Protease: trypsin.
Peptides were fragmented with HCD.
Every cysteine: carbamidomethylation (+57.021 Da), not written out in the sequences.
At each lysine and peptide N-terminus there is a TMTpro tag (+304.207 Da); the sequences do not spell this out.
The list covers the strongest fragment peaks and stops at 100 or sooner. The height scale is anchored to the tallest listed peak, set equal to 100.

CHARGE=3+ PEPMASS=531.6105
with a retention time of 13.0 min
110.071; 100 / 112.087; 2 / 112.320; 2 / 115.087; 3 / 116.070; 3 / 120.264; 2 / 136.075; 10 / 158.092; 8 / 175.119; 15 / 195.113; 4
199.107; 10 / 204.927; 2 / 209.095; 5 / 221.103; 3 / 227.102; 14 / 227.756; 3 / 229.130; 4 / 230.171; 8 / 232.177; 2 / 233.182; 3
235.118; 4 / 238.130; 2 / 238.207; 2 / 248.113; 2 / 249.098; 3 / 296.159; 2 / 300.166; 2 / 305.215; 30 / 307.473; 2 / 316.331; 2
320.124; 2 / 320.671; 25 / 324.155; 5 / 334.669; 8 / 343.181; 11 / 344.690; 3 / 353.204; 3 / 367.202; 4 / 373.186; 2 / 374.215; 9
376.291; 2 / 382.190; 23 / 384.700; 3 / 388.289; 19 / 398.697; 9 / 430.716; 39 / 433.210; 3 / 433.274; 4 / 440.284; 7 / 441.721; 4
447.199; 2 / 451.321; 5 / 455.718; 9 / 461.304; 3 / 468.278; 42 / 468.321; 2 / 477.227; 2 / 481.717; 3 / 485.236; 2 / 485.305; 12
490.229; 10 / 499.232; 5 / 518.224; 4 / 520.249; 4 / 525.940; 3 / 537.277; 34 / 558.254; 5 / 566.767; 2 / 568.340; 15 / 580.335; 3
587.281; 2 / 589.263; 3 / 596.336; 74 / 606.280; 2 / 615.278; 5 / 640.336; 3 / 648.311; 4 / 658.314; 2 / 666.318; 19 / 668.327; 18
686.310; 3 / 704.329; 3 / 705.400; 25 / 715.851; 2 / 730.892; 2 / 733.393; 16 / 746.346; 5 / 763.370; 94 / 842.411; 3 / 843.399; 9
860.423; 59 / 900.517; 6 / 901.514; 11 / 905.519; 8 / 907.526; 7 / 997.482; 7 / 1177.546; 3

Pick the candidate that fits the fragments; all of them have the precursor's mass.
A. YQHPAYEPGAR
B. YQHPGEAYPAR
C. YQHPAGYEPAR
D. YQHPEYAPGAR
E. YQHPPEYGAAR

The answer is E.

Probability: 99%
Assignments:
H immonium: 110.07
R-NH3 immonium: 112.09
Y immonium: 136.08
y1-NH3: 158.09
y1: 175.12
int PP: 195.11
int PE-CO: 199.11
int PE: 227.10
y2-NH3: 229.13
int HP: 235.12
y3-NH3: 300.17
whole tag: 305.22
int PPE: 324.16
b3 2+: 367.20
y7-H2O 2+: 373.19
y4: 374.22
y7 2+: 382.19
y8 2+: 430.72
a1: 440.28
b1: 468.28
int PEYGA: 518.22
y5-NH3: 520.25
y5: 537.28
a2: 568.34
int PEYGAA: 589.26
b2: 596.34
int PPEYGA: 615.28
y6-H2O: 648.31
y6: 666.32
a3: 705.40
b3: 733.39
y7-NH3: 746.35
y7: 763.37
y8-H2O: 842.41
y8-NH3: 843.40
y8: 860.42
y9: 997.48